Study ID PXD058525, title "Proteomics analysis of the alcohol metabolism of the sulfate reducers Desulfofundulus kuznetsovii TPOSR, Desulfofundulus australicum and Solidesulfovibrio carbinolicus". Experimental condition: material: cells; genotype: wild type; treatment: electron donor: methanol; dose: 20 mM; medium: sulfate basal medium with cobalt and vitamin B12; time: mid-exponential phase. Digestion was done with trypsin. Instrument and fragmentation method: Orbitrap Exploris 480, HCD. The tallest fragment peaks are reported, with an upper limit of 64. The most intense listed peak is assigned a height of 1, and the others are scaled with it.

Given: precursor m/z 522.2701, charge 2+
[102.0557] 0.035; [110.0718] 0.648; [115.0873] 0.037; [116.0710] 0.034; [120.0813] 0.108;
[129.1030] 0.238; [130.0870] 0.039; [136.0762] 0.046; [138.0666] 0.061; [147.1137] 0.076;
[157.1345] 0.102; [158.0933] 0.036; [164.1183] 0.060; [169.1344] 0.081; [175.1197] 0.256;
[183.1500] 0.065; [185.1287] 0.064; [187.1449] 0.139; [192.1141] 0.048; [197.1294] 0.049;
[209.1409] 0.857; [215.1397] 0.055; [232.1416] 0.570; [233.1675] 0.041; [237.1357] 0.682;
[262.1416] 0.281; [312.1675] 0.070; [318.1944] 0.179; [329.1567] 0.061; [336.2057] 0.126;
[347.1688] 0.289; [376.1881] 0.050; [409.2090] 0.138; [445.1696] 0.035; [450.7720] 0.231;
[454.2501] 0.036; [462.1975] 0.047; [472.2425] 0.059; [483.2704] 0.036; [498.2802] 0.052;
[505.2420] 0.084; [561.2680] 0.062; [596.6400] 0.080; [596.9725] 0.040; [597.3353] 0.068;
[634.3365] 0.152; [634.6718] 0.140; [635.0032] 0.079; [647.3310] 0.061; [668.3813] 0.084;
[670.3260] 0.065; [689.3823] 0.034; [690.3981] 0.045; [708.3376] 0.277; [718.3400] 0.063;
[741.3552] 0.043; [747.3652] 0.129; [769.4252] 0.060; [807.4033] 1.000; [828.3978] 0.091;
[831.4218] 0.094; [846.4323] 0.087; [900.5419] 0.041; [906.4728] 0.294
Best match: HVVFVDN[Deamidated]GR
Assignment confidence: 99%
Elemental formula: C46H70N14O14 | Calculated mass: 1042.5196 Da | Precursor error: +5.8 ppm | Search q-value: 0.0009 | Protein: (Fe-S)-binding protein (C3Y92_09480, A0A4P6HN49) | Residues: 290-298 | Order not shown by the fragments: none
Peak assignments: 175.1197 y1 | 232.1416 y2 | 347.1688 y3 | 462.1975 y4 | 561.2680 y5 | 708.3376 y6 | 807.4033 y7 | 906.4728 y8 | 237.1357 b2 | 336.2057 b3 | 483.2704 b4 | 158.0933 y1-NH3 | 329.1567 y3-H2O | 445.1696 y4-NH3 | 318.1944 b3-H2O | 209.1409 a2 | 110.0718 immonium H | 120.0813 immonium F